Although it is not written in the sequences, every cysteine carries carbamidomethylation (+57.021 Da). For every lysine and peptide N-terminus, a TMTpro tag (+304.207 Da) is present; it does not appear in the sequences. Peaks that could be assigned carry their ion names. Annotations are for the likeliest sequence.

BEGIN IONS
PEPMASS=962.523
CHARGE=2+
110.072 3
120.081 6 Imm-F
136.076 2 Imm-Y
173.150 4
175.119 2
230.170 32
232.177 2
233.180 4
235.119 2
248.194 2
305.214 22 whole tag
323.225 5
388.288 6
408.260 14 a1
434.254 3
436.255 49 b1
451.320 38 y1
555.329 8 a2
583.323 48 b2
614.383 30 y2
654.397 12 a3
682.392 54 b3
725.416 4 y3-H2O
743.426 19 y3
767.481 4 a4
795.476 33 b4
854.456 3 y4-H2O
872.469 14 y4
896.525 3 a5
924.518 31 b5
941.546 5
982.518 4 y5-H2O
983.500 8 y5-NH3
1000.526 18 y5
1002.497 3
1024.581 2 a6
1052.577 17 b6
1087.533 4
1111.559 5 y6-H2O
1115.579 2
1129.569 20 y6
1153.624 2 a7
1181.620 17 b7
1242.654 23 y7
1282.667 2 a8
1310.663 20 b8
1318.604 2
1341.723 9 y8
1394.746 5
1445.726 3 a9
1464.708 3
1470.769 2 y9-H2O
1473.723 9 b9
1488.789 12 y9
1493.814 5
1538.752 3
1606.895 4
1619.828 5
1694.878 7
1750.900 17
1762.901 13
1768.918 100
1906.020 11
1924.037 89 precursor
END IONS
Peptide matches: {"MFVLEQEEYK": "99%"}
Explained intensity: 72% | Bonds covered: 9 of 9 | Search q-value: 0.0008 | Observed mass: 1923.031 Da | Peptide ends: one end was not made by the enzyme | Residues whose order the peaks leave open: none

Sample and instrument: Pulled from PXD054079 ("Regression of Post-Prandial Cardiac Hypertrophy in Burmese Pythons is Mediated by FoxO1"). Sample from Python bivittatus. Experimental condition: material: heart ventricle tissue; mixed: pooled feeding timepoints (TMT multiplex). Proteolysis: trypsin. These spectra were measured on Q Exactive HF-X. Charge deconvolution was applied to those fragments whose charge was readable.